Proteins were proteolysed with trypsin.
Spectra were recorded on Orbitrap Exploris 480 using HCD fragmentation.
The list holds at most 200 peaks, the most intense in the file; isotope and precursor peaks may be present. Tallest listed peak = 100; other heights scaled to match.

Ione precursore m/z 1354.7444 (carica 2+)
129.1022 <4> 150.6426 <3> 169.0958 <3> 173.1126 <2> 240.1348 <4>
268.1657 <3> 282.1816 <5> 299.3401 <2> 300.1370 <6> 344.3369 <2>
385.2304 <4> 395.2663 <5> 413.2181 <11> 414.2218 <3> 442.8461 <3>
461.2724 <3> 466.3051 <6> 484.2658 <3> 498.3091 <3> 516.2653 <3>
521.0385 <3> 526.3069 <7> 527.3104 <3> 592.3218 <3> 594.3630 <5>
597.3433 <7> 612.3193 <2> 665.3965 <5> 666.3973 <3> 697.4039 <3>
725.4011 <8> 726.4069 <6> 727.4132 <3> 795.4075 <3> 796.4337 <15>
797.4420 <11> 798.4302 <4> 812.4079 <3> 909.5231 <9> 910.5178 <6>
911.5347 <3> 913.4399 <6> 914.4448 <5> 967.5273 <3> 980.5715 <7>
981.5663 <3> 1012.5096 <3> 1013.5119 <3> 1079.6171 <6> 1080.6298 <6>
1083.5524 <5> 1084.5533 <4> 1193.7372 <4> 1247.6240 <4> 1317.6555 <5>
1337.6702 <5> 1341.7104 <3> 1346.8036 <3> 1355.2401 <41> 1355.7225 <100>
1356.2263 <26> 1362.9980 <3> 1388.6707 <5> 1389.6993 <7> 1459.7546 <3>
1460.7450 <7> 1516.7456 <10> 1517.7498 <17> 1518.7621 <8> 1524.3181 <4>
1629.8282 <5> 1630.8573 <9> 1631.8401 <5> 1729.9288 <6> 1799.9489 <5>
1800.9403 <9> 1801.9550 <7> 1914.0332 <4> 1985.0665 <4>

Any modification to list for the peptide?
Nope.

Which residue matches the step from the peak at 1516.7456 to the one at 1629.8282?
The gap amounts to 113.0826; the matching residue is leucine or isoleucine (L/I) at residue mass 113.0841.

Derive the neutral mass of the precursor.
2707.474 Da, found by subtracting 1.00728 from the m/z and multiplying the difference by 2.

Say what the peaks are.
129.1022 y1-H2O, 169.0958 PA internal, 282.1816 PAI internal, 300.1370 b3, 395.2663 PAII internal, 413.2181 b4, 414.2218 b4 M+1, 461.2724 y4, 466.3051 PAIIA internal, 498.3091 a5, 526.3069 b5, 527.3104 b5 M+1, 592.3218 y5, 597.3433 b6, 697.4039 a8, 725.4011 b8, 726.4069 b8 M+1, 727.4132 b8 M+2, 796.4337 b9, 797.4420 b9 M+1, 812.4079 y7, 909.5231 b10, 913.4399 y8, 914.4448 y8 M+1, 980.5715 b11, 981.5663 b11 M+1, 1012.5096 y9, 1013.5119 y9 M+1, 1079.6171 b12, 1080.6298 b12 M+1, 1083.5524 y10, 1084.5533 y10 M+1, 1317.6555 y12, 1388.6707 y13, 1516.7456 y15, 1517.7498 y15 M+1, 1518.7621 y15 M+2, 1629.8282 y16, 1799.9489 y18, 1800.9403 y18 M+1, 1801.9550 y18 M+2

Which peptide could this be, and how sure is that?
MPAIIAGAAIAVLGAAAYAVTGYMGEKK
Probability correct: 90%
Also possible: -

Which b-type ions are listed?
b3, b4, b5, b6, b8, b9, b10, b11 and b12.

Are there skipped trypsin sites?
1 skipped, after K27.

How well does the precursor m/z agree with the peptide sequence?
Referenced to the computed m/z of 1354.7293, the error is +11.1 ppm.